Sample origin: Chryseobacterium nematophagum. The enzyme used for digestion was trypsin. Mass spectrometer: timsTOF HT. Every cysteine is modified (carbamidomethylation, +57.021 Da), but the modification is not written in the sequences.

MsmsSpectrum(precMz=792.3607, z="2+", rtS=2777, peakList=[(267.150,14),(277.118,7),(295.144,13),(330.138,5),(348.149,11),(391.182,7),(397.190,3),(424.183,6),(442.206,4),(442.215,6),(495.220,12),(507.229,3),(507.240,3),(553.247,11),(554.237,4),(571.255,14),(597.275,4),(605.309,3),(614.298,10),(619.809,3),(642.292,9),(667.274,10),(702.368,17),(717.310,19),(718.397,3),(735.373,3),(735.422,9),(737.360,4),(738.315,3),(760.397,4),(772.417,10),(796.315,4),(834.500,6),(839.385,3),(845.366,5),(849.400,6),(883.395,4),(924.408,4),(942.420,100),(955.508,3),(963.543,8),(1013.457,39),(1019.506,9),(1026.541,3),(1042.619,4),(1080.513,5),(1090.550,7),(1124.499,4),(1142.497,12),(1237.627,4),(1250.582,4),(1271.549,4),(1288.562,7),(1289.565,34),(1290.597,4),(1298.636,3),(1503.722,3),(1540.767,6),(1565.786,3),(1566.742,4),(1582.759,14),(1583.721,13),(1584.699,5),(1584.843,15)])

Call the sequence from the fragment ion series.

The neutral mass is 1582.707 Da for the 2+ precursor at m/z 792.3607.

Stepping through the y ions from the C-terminus, beginning from water plus a proton (19.018):
y ion 391.182: +372.164 = a mass that would fit W + W
y ion 717.310: +326.128 = a mass that would fit Y + Y
y ion 845.366: +128.056 = Q
y ion 942.420: +97.054 = P
y ion 1013.457: +71.037 = A
y ion 1142.497: +129.040 = E
y ion 1289.565: +147.068 = F
Last y ion to MH+: 294.15 = a mass that would fit F + F

b ions, from the N-terminus, starting at a proton (1.007):
b2 295.144: +294.137 = a mass that would fit F + F
b3 442.215: +147.071 = F
b4 571.255: +129.040 = E
b5 642.292: +71.037 = A

Result: <294.137>FEAPQ<326.128><372.164>, incomplete where a mass is shown.

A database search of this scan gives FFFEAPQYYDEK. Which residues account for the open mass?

294.137 = FF (calculated 294.137)
326.128 = YY (calculated 326.127)
372.164 = DEK (calculated 372.164)
Peptide mass: 1582.698 Da (calculated).

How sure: very strong, 99%
Fragment matches: 391.18 [y3] | 717.31 [y5] | 845.37 [y6] | 942.42 [y7] | 1013.46 [y8] | 507.23 [y8(2+)] | 1142.50 [y9] | 1289.57 [y10] | 295.14 [b2] | 442.22 [b3] | 571.26 [b4] | 642.29 [b5] | 924.41 [y7-H2O] | 1124.50 [y9-H2O] | 1271.55 [y10-H2O] | 553.25 [b4-H2O] | 849.40 [b7-H2O] | 267.15 [a2] | 614.30 [a5] | 277.12 [internal FE] | 424.18 [internal FFE] | 495.22 [internal FFEA] | 667.27 [internal PQYYD] | 796.32 [internal PQYYDE]